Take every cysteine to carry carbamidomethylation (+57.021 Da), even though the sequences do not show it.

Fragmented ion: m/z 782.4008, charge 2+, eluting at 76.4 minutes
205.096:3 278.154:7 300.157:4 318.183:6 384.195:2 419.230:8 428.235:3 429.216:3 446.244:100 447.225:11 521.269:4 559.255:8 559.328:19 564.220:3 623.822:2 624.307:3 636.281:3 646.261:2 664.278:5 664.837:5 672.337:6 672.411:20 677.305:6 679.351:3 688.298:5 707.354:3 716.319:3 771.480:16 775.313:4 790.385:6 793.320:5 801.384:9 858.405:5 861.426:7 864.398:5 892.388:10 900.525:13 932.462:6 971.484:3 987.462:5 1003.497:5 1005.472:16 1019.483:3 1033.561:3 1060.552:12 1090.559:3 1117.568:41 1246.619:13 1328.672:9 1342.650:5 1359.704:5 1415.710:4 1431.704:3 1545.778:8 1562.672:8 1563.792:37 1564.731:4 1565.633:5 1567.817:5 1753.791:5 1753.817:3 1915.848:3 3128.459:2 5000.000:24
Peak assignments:
  278.154 y2
  446.244 y4
  559.328 y5
  672.411 y6
  771.480 y7
  900.525 y8
  1060.552 y9
  1117.568 y10
  1246.619 y11
  1359.704 y12
  205.096 b2
  318.183 b3
  447.225 b4
  664.278 b6
  793.320 b7
  892.388 b8
  1005.472 b9
  428.235 y4-H2O
  429.216 b4-H2O
  646.261 b6-H2O
  775.313 b7-H2O
  987.462 b9-H2O
  419.230 a4
  636.281 a6
  864.398 a8
  1563.792 precursor
  300.157 internal GLE
Match: FGLEGCEVLIPAMK (0.99)
Bonds covered: 10 of 13
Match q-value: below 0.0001
Observed mass: 1562.787 Da
Order not shown by the fragments: F1-G2, P11-A12, M13-K14
Likely interfering peptide: FSPDLAAALLNDCR/2 at m/z 781.89, with y4 564.220, y5 677.305, y6 790.385, y7 861.426, y8 932.462, y9 1003.497, y12 1328.672

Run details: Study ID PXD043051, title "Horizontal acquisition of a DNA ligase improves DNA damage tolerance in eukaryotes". The sample is from Adineta vaga. The sample: material: whole animal soluble protein extract. The protein sample was treated with trypsin for digestion. The peptides were measured on timsTOF Pro.